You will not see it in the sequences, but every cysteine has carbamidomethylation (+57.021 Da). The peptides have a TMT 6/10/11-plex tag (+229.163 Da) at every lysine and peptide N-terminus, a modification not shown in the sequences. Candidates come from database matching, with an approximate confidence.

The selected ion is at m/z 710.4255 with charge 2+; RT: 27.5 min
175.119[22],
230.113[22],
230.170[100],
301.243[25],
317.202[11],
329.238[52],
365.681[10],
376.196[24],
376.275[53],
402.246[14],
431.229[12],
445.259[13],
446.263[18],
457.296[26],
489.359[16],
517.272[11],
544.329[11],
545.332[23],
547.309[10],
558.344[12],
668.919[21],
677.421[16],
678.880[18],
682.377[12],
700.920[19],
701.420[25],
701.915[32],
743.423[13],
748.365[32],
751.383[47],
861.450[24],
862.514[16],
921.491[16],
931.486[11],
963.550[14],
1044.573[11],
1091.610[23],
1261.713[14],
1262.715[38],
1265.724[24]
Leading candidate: VQTGQGMLK
Confidence in the match: 99%
Next best: none close
Monoisotopic mass: 1418.8321 Da
Precursor mass error: +3.0 ppm
Bonds covered: 6 of 8
Source protein: Tungsten ABC transporter substrate-binding protein (DQK91_04890, A0A6P1ZKL6)
Position in protein: 170-178
Taxon: Oceanidesulfovibrio marinus
Specificity: one end was not made by the enzyme
What each peak is: 376.275 y(1) | 489.359 y(2) | 677.421 y(4) | 963.550 y(7) | 1091.610 y(8) | 329.238 b(1) | 457.296 b(2) | 558.344 b(3) | 743.423 b(5) | 931.486 b(7) | 1044.573 b(8) | 301.243 a(1) | 701.420 precursor-H2O++ | 701.915 precursor-NH3++ | 230.170 tag ion

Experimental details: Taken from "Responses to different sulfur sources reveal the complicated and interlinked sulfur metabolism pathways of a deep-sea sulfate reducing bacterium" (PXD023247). Sample origin: Oceanidesulfovibrio marinus. The sample: run type: fraction series; strain: CS1; material: cells. Proteolysis was carried out with trypsin. Spectra were acquired by HCD fragmentation; the instrument was Q Exactive Plus.